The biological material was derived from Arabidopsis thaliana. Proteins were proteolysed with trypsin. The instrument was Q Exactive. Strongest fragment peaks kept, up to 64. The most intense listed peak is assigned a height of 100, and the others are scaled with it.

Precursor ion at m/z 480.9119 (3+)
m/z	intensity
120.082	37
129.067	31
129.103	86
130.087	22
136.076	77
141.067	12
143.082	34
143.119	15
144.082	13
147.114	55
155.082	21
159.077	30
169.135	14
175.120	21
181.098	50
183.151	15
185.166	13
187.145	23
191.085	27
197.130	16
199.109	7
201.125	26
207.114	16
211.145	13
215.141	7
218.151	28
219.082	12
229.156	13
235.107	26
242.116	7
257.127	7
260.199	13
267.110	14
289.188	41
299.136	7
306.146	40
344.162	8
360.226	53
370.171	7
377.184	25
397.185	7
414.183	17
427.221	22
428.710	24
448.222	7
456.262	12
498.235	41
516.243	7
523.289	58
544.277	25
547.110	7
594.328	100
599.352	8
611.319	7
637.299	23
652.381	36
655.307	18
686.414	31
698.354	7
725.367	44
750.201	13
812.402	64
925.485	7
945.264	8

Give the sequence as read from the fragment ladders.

The precursor at m/z 480.9119, charge 3+, has a neutral mass of 1439.714 Da.

Take water plus a proton (19.018) as the start and read the y series from the C-terminus:
y1 147.114: +128.096 = K
y2 218.151: +71.037 = A
y3 289.188: +71.037 = A
y4 360.226: +71.038 = A
y5 523.289: +163.063 = Y
y6 594.328: +71.039 = A
y7 725.367: +131.039 = M
y8 812.402: +87.035 = S
y9 925.485: +113.083 = L/I
Between the last y ion and the whole peptide (MH+): 515.24 = an unresolved gap

b series, N-terminal residue first, counted from a proton (1.007):
b 129.067: +128.060 = a gap consistent with Q, or A + G
b 257.127: +128.060 = a gap consistent with Q, or A + G
b 344.162: +87.035 = S
b 516.243: +172.081 = a gap consistent with A + T

Sequence with mass gaps: <gap 128.060><gap 128.060>S<gap 172.081>LSMAYAAAK. L = Leu or Ile.

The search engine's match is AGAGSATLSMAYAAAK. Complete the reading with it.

The gap of 128.060 is AG, calculated 128.059.
The gap of 128.060 is AG, calculated 128.059.
The gap of 172.081 is AT, calculated 172.085.
Calculated mass 1439.708 Da; observed 1439.714 Da.

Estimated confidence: confident, 99%
Fragment ions:
b2: 129.067
y1-H2O: 129.103
y1-NH3: 130.087
Imm-Y: 136.076
SA-H2O internal: 141.067
AA internal: 143.082
y1: 147.114
SA internal: 159.077
TL-CO internal: 187.145
SM-CO internal: 191.085
TL-H2O internal: 197.130
y2-NH3: 201.125
AY-CO internal: 207.114
TL internal: 215.141
y2: 218.151
SM internal: 219.082
AY internal: 235.107
b4: 257.127
y3: 289.188
AYA internal: 306.146
b5: 344.162
y4: 360.226
AYAA internal: 377.184
b6-H2O: 397.185
b7-H2O: 498.235
b7: 516.243
y5: 523.289
y6: 594.328
b8-H2O: 611.319
b9-H2O: 698.354
y7: 725.367
y8: 812.402
y9: 925.485